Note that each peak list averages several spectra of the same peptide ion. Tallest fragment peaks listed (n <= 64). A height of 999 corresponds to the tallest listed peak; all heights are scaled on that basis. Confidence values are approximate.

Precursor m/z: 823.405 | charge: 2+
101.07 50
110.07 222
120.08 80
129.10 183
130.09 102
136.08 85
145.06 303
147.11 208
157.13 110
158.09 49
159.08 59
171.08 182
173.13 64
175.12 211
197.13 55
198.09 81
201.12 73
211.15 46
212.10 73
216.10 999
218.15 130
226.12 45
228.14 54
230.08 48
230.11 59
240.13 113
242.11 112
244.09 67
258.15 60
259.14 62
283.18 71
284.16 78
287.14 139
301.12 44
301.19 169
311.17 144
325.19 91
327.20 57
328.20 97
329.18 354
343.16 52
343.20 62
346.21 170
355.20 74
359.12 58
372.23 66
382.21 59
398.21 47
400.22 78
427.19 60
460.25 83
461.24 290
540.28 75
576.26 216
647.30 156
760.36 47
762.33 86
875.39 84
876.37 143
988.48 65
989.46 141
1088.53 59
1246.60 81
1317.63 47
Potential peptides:
- SGALAGTVLNDAN[+0.9840]N[+0.9840]QAK (confidence 99%)
PTMs: deamidation on N13 and deamidation on N14; Chemical formula: C67H112N20O28; Monoisotopic mass: 1644.7955 Da; Share of listed intensity explained: 71%; Organism: Escherichia coli
Peak annotations: {"y1": 147.11, "y2": 218.15, "y3": 346.21, "y4": 461.24, "y5": 576.26, "y6": 647.30, "y7": 762.33, "y8": 876.37, "y9": 989.46, "y10": 1088.53, "y12": 1246.60, "y13": 1317.63, "b2": 145.06, "b3": 216.10, "b4": 329.18, "b5": 400.22, "y1-H2O": 129.10, "y1-NH3": 130.09, "y2-NH3": 201.12, "y3-H2O": 328.20, "b3-H2O": 198.09, "b4-H2O": 311.17, "b5-H2O": 382.21, "b7-H2O": 540.28, "a4": 301.19, "a5": 372.23, "internal GT": 159.08, "internal AGT-H2O": 212.10, "internal LN": 228.14, "internal ND": 230.08, "internal AGT": 230.11, "internal GTV-H2O": 240.13, "internal N[+0.9840]Q": 244.09, "internal GTV": 258.15, "internal NDA": 301.12, "internal VLN": 327.20, "internal LND": 343.16, "internal LAGT": 343.20, "internal N[+0.9840]N[+0.9840]Q": 359.12, "immonium Q": 101.07}

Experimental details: Sample from Escherichia coli. The method of fragmentation was HCD.